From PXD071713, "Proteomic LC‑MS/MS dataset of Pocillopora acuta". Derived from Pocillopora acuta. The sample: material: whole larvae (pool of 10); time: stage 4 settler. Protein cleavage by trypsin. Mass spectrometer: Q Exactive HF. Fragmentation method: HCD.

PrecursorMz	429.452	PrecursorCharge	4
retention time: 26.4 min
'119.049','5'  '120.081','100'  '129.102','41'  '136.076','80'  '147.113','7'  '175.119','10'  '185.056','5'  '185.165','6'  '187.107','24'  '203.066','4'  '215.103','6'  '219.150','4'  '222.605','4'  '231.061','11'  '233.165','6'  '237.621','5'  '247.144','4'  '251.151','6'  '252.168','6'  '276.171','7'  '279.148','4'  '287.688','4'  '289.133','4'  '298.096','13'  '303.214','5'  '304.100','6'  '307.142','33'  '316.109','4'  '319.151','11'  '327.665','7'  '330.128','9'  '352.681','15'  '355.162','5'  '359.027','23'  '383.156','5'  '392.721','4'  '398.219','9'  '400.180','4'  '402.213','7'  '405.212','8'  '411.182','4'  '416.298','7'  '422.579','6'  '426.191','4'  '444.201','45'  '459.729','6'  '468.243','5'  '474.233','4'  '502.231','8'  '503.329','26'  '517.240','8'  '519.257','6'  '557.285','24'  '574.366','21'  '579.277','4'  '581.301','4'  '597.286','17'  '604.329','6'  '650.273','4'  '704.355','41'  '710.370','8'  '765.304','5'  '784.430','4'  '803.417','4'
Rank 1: FKENYDDVFIHC(cam)K 0.99
PTMs: carbamidomethylation on C12
Elemental formula: C78H111N19O23S
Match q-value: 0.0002
Protein match: CUB and zona pellucida-like domain-containing protein 1 (PMEA_00024742, A0AAU9XKK1)
Position in protein: 375-387
Stretches of unproven order: F1-K2
Identified fragments: 120.081 imm(F); 136.076 imm(Y); 444.201 y3; 129.102 y1-H2O; 704.355 y5; 307.142 y2; 187.107 int. DV-CO; 557.285 y4; 352.681 y5++; 298.096 int. HC(cam); 231.061 int. DD; 398.219 int. FIH; 330.128 int. DDV; 517.240 y8++; 502.231 b4-NH3; 405.212 b3; 276.171 b2; 147.113 y1; 402.213 y6++; 519.257 b4; 459.729 y7++; 215.103 int. DV; 251.151 int. IH; 219.150 int. VF-CO; 803.417 y6; 279.148 y4++; 411.182 int. IHC(cam); 203.066 int. DD-CO; 222.605 y3++; 289.133 y2-H2O; 426.191 y3-H2O; 247.144 int. VF